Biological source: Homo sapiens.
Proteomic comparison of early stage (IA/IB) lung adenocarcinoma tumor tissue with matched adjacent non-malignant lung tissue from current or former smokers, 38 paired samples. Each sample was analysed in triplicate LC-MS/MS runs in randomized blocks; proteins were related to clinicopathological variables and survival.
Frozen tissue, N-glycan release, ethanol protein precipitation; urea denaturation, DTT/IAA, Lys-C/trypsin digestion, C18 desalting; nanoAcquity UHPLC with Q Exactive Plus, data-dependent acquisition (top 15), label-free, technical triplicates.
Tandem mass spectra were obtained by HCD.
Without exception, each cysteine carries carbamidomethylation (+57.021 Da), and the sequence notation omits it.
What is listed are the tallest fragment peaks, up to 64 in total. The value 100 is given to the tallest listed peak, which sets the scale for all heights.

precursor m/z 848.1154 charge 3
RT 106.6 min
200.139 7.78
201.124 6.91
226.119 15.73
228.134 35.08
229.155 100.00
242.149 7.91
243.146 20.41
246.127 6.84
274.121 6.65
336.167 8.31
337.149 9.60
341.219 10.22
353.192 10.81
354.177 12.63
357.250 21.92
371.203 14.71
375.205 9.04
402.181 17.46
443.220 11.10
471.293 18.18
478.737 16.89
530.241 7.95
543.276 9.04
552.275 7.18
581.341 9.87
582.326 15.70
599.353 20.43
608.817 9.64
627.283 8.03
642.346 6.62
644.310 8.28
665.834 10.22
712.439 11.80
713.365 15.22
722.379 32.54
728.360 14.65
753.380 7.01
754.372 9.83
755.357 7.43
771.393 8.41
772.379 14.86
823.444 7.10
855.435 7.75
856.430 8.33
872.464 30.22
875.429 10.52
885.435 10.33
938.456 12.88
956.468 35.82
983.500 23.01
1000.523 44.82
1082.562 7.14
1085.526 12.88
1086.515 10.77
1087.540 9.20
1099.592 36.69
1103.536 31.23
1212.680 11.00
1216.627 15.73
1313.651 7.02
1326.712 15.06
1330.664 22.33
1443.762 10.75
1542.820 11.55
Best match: EVKGDLENAFLNLVQCIQNKPL
Match confidence: 99%
Modifications: only the fixed ones
Calculated mass: 2541.3261 Da
Protein match: Annexin A2 (ANXA2, P07355)
Taxon: Homo sapiens
Order not fixed by the main ion series: E1-L6, P21-L22
Fragment ions:
m/z 200.139: int LN-CO
m/z 201.124: a(2)
m/z 228.134: int LN
m/z 229.155: y(2)
m/z 242.149: int IQ
m/z 243.146: int NK
m/z 246.127: int CI-CO
m/z 274.121: int CI
m/z 341.219: int LNL
m/z 357.250: y(3)
m/z 371.203: int QNK
m/z 375.205: int FLN
m/z 402.181: int QCI
m/z 443.220: b(8)++
m/z 471.293: y(4)
m/z 478.737: b(9)++
m/z 530.241: int QCIQ
m/z 543.276: b(10)-H2O++
m/z 552.275: b(10)++
m/z 582.326: y(5)-NH3
m/z 599.353: y(5)
m/z 608.817: b(11)++
m/z 642.346: b(6)
m/z 665.834: b(12)++
m/z 712.439: y(6)
m/z 713.365: b(13)-H2O++
m/z 722.379: b(13)++
m/z 753.380: b(7)-H2O
m/z 754.372: b(7)-NH3
m/z 771.393: b(7)
m/z 855.435: y(7)-NH3
m/z 872.464: y(7)
m/z 885.435: b(8)
m/z 938.456: b(9)-H2O
m/z 956.468: b(9)
m/z 983.500: y(8)-NH3
m/z 1000.523: y(8)
m/z 1082.562: y(9)-NH3
m/z 1085.526: b(10)-H2O
m/z 1086.515: b(10)-NH3
m/z 1099.592: y(9)
m/z 1103.536: b(10)
m/z 1212.680: y(10)
m/z 1216.627: b(11)
m/z 1313.651: b(12)-NH3
m/z 1326.712: y(11)
m/z 1330.664: b(12)
m/z 1443.762: b(13)
m/z 1542.820: b(14)